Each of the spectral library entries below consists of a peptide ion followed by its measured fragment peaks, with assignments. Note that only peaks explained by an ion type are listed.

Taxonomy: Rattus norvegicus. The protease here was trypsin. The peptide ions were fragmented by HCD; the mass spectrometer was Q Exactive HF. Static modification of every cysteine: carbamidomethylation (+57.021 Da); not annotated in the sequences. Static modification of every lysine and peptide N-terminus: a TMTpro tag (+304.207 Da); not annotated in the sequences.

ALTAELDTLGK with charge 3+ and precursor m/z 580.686
187.144; I=3 <int LT-CO>
197.129; I=3 <int LT-H2O>
201.087; I=3 <int AE>
215.139; I=2 <int LT>
217.082; I=3 <int DT>
305.214; I=15 <intact tag>
348.257; I=17 <a1>
376.251; I=100 <b1>
451.320; I=10 <y1>
461.341; I=10 <a2>
489.335; I=72 <b2>
508.342; I=28 <y2>
572.373; I=7 <b3-H2O>
590.383; I=21 <b3>
621.426; I=4 <y3>
643.410; I=3 <b4-H2O>
661.421; I=13 <b4>
762.469; I=3 <a5>
790.463; I=20 <b5>
Confidence: confident